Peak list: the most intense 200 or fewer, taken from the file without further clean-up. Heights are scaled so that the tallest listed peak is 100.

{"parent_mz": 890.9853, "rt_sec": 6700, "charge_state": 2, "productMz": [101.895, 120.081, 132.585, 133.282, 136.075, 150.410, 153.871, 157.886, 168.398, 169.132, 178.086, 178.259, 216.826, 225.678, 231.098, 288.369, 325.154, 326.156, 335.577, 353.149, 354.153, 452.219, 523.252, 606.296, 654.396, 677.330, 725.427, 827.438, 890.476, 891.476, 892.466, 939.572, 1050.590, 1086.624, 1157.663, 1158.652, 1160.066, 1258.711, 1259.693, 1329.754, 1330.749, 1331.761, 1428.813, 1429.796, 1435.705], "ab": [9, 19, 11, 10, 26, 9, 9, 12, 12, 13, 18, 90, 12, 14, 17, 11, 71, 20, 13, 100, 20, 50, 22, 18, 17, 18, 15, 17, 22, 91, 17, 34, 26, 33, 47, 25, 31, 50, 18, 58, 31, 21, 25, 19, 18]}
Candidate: [Acetyl]-YFVATAFTLASHVIAK [80%]
Neutral mass: 1779.956 Da
Peaks accounted for: 654.396 (y6+), 725.427 (y7+), 1086.624 (y10+), 1157.663 (y11+), 1258.711 (y12+), 1329.754 (y13+), 1428.813 (y14+), 353.149 (b2+), 452.219 (b3+), 523.252 (b4+), 606.296 (b5-H2O+), 677.330 (b6-H2O+), 178.086 (a1+), 325.154 (a2+), 120.081 (immonium F), 136.075 (immonium Y), 326.156 (a2+ iso1), 354.153 (b2+ iso1), 1330.749 (y13+ iso1), 1331.761 (y13+ iso2)

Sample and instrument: Conditions of this sample: organism: Saccharomyces cerevisiae. The proteins were cleaved with trypsin. Fragmentation was done with HCD.